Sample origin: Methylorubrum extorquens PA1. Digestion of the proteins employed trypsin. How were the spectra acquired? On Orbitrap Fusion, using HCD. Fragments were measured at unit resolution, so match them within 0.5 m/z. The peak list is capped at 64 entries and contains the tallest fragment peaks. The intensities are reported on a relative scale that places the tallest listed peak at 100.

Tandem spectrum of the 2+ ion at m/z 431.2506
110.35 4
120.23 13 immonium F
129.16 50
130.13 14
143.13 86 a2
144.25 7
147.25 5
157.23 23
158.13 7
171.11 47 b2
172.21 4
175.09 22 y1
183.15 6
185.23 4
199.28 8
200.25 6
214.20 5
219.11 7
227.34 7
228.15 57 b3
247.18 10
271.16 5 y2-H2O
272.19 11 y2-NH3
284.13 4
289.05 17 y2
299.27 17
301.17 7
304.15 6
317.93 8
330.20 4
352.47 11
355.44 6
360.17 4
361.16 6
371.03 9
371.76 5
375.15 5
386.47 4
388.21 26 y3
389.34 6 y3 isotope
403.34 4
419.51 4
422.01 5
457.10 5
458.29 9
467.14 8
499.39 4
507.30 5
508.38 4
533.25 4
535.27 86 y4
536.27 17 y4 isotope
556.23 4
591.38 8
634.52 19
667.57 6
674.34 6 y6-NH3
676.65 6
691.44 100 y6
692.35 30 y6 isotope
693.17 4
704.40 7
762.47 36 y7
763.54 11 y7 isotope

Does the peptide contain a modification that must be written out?
No reportable modification.

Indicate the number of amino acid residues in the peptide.
8 residues long.

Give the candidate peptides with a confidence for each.
VAGVFVNR (confidence 0.99)

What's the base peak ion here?
Assignment for m/z 691.44: y6, i.e. the last 6 residues (GVFVNR), charge 1+.

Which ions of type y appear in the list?
y1, y2, y3, y4, y6 and y7.

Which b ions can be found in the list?
b2 and b3.

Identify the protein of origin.
Endolytic murein transglycosylase (mltG, A0A1P8QKY2), residues 263 to 270 (shared; other genes: 1).